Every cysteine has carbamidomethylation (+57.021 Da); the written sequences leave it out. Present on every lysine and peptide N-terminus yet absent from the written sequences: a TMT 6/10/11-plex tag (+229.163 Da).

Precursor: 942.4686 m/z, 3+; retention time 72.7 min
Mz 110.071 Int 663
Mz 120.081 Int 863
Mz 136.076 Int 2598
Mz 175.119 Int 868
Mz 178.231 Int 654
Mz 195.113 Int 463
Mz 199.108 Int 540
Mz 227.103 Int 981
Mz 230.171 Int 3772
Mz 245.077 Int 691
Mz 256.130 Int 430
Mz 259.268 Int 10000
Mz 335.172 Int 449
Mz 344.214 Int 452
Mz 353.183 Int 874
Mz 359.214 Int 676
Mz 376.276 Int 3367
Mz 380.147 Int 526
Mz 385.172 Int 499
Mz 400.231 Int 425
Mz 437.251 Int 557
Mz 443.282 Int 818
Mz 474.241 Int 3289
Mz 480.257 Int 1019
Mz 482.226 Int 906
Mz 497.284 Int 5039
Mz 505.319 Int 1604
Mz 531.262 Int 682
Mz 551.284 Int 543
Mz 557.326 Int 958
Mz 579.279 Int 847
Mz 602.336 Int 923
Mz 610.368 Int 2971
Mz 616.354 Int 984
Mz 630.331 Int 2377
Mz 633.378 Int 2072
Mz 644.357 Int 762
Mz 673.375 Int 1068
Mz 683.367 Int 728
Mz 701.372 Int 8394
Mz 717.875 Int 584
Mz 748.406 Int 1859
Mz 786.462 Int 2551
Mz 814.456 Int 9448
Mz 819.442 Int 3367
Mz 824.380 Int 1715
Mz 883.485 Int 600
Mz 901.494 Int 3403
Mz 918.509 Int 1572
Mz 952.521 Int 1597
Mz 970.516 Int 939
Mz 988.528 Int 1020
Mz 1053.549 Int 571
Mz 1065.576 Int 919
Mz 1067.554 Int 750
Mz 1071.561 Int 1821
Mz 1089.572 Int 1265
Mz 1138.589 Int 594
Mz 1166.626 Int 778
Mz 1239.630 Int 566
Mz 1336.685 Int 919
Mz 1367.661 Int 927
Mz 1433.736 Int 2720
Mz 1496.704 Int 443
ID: NVNSGLSSTYDEYTFVADQEK (prob. 99%)
Precursor mass error: +1.1 ppm
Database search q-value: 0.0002
Protein match: Swarming motility protein SwrC (swrC, O31501)
Location: 724-744
Species: Bacillus subtilis
Neutral mass: 2824.384 Da
Residues the ladder does not order: G5-L6, Y10-D11
Identified fragments: b(6) at 814.456; cleaved tag at 230.171; b(7) at 901.494; y(1) at 376.276; y(5) at 819.442; immonium Y at 136.076; y(3) at 633.378; y(4) at 748.406; b(9)-H2O at 1071.561; y(2) at 505.319; y(6) at 918.509; b(9) at 1089.572; b(8) at 988.528; y(3)-NH3 at 616.354; b(3) at 557.326; b(8)-H2O at 970.516; b(11) at 1367.661; y(7) at 1065.576; immonium F at 120.081; b(2) at 443.282; y(8) at 1166.626; b(4) at 644.357; b(5)-H2O at 683.367; internal-DE at 245.077; b(7)-H2O at 883.485; internal-TYD at 380.147; b(1) at 344.214; b(12) at 1496.704

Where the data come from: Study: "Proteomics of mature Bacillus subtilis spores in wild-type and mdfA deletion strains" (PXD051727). The origin of the sample is Bacillus subtilis PY79. Peptides were generated by digestion with trypsin. The data come from Orbitrap Fusion.